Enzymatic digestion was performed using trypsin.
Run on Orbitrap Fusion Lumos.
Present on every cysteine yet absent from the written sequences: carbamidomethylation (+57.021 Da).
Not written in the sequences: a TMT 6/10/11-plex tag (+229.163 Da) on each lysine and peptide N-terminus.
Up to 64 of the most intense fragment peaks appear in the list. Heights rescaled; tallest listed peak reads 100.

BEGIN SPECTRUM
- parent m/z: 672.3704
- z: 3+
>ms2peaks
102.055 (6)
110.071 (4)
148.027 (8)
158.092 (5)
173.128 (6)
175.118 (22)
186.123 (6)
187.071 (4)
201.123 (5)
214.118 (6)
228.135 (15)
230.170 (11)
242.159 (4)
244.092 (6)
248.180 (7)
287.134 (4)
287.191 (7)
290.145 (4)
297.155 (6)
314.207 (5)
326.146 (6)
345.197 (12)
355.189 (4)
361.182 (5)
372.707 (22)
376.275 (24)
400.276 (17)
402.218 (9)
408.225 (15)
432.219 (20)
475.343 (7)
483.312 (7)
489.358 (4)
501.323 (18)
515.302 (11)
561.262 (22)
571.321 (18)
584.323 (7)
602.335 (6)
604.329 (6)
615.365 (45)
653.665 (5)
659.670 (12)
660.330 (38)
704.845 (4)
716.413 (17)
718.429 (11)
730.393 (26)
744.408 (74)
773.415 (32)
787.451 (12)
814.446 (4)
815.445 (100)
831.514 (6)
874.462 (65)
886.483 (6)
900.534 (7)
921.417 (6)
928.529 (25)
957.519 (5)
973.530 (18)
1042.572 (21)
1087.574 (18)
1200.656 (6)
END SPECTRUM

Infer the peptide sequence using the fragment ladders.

Precursor at m/z 672.3704 and 3+, hence neutral mass 2014.089 Da.

Series: y; read from: C-terminus; start: water plus a proton (19.018):
y1 175.118: +156.100 = R
y 361.182: +186.064 = a gap that could be W, or A + D, or E + G
y 432.219: +71.037 = A
y 561.262: +129.043 = E
y 660.330: +99.068 = V
y 773.415: +113.085 = L/I
y 874.462: +101.047 = T
y 973.530: +99.068 = V
y 1087.574: +114.044 = N
y 1200.656: +113.082 = L/I
Subtract the last y ion from the whole peptide (MH+): 814.44 = a gap that this step does not resolve

b-ion series, N-terminus onward, starting at 1.007 (a proton):
b1 287.191: +286.184 = G with the terminal +229.16
b2 400.276: +113.085 = L/I
b3 501.323: +101.047 = T
b4 615.365: +114.042 = N
b5 744.408: +129.043 = E
b6 815.445: +71.037 = A
b7 928.529: +113.084 = L/I
b8 1042.572: +114.043 = N

These steps get as far as GLTNEALNVTLVEA(186.064 Da)R, leaving the gaps open. L is written for L/I.

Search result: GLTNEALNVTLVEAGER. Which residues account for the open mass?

Gap 186.064 -> GE (186.064)
The peptide's calculated mass is 2014.090 Da.

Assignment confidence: 99%
Labelled peaks:
m/z 175.118: y1
m/z 361.182: y3
m/z 432.219: y4
m/z 561.262: y5
m/z 660.330: y6
m/z 773.415: y7
m/z 874.462: y8
m/z 973.530: y9
m/z 1087.574: y10
m/z 1200.656: y11
m/z 287.191: b1
m/z 400.276: b2
m/z 501.323: b3
m/z 615.365: b4
m/z 744.408: b5
m/z 815.445: b6
m/z 928.529: b7
m/z 1042.572: b8
m/z 158.092: y1-NH3
m/z 287.134: y2-NH3
m/z 483.312: b3-H2O
m/z 716.413: a5
m/z 787.451: a6
m/z 900.534: a7
m/z 173.128: int. VT-CO
m/z 186.123: int. NV-CO
m/z 187.071: int. GE
m/z 201.123: int. VT
m/z 214.118: int. NV
m/z 228.135: int. LN
m/z 244.092: int. NE
m/z 314.207: int. VTL
m/z 102.055: imm E
m/z 230.170: tag ion